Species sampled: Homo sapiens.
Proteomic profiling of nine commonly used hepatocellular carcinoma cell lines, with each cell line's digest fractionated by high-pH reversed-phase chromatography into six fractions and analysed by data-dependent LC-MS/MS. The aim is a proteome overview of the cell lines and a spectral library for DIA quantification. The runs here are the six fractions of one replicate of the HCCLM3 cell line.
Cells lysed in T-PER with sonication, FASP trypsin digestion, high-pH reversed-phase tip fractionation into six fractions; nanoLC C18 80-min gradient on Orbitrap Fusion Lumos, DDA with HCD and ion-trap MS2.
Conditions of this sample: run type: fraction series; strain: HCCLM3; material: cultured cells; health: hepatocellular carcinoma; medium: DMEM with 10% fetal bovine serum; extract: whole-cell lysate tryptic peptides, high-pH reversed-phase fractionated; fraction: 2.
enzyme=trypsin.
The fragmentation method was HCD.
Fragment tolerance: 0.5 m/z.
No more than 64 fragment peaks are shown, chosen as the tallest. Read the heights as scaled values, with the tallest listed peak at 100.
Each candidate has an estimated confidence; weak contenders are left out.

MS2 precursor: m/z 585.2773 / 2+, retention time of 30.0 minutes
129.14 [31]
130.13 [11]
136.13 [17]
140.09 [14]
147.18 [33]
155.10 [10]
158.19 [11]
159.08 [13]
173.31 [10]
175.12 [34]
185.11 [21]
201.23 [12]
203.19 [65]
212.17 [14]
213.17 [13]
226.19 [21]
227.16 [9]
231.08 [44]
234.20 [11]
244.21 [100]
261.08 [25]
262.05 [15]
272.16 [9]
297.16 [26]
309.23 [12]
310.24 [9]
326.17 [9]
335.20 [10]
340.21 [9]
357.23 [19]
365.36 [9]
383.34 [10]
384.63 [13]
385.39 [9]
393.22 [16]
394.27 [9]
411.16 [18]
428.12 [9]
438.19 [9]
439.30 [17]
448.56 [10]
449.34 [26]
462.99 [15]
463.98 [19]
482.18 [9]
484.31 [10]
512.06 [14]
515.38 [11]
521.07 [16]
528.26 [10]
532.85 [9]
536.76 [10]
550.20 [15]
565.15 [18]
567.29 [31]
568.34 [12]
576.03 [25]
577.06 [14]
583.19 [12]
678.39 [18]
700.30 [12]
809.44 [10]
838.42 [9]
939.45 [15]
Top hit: TETC[Carbamidomethyl]YSAIPK, very high, 99%
Calculated monoisotopic mass: 1168.5434 Da
Error: -2.9 ppm
Matched intensity: 35%
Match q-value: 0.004
Protein match: Filamin-B (FLNB, O75369)
Position in protein: 2498-2507
Residues the ladder does not order: T1-E2, S6-A7
Annotation: 244.21 is y2, 203.19 is a2, 231.08 is b2, 147.18 is y1, 129.14 is y1-H2O, 226.19 is y2-H2O, 357.23 is y3, 678.39 is y6, 136.13 is imm Y, 939.45 is y8, 515.38 is y5, 838.42 is y7